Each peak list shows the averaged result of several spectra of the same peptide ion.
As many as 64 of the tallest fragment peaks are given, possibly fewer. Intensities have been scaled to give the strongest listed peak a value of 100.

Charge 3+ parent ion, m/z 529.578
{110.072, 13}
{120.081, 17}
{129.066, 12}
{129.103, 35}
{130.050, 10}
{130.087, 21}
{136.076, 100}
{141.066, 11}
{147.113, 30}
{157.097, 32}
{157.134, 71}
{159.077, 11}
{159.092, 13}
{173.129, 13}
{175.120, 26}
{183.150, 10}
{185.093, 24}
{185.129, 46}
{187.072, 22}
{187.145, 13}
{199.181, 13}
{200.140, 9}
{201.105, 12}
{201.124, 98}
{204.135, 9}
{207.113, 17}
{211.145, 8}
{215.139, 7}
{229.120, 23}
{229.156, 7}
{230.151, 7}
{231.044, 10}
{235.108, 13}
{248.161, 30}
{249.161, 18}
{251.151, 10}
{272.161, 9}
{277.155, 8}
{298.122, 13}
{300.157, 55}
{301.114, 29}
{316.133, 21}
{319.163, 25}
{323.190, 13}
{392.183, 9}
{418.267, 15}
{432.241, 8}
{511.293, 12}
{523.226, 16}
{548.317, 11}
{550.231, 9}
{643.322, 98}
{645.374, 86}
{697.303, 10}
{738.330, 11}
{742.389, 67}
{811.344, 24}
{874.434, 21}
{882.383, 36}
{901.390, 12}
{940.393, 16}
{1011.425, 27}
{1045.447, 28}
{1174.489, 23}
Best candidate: IADIYANC[Glutathione]GITK - 0.99
Monoisotopic mass: 1585.7116 Da | Explained intensity: 39% | Cleavages seen: 8 of 11 | Order not fixed by the main ion series: I1-A2, N7-C8, G9-I10
Labelled peaks: 136.076 is Imm-Y, 201.124 is y4-NH3++, 157.134 is a2, 300.157 is b3, 185.129 is b2, 129.103 is y1-H2O, 248.161 is y2, 147.113 is y1, 1011.425 is y7, 1174.489 is y8, 130.087 is y1-NH3, 940.393 is y6, 418.267 is y4, 392.183 is int. DIY, 272.161 is a3, 230.151 is y2-H2O

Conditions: Material from Escherichia coli was analysed. Tandem mass spectra were obtained by HCD.